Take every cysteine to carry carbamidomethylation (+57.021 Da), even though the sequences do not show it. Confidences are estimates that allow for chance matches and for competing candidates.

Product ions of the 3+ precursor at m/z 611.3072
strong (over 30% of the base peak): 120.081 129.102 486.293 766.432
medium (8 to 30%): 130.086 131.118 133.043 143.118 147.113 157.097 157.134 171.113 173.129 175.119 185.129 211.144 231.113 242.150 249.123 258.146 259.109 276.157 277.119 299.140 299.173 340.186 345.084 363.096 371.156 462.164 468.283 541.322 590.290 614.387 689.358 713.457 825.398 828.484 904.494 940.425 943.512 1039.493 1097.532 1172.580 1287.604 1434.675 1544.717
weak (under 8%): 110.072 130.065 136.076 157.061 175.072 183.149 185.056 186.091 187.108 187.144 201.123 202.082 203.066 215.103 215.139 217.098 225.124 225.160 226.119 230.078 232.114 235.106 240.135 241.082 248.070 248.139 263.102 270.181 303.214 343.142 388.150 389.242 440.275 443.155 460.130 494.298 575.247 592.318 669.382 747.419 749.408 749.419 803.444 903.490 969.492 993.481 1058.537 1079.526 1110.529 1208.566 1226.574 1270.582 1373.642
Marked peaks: 147.113 y1; 276.157 y2; 389.242 y3; 486.293 y4; 614.387 y5; 713.457 y6; 828.484 y7; 943.512 y8; 1058.537 y9; 1172.580 y10; 1287.604 y11; 1434.675 y12; 157.097 b2; 270.181 b3; 130.086 y1-NH3; 258.146 y2-H2O; 468.283 y4-H2O; 1270.582 y11-NH3; 1544.717 y13-H2O; 129.102 a2; 299.173 internal GLQ; 340.186 internal PLE; 460.130 internal DNDD; 120.081 imm. F
Ranked matches:
1. VGLQFDNDDDVKPLEK (confident)
Precursor mass error: -0.1 ppm | Explained intensity: 37% | Backbone bonds with an ion: 14 of 15 | Measured neutral mass: 1830.900 Da | Residues the ladder does not order: V1-G2

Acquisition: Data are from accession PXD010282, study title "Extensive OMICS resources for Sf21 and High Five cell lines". Species listed for the study: Spodoptera frugiperda and Trichoplusia ni. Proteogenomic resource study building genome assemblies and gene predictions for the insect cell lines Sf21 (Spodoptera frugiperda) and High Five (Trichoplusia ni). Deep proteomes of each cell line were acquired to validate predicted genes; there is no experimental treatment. Experimental condition: strain: Sf21; material: cells; extract: tryptic peptides, high pH reversed-phase prefractionated; method: MaxQuant Andromeda peak list, HCD FTMS. Digested with trypsin. The peak lists were processed by MaxQuant, which moves fragments of known charge to their 1+ m/z.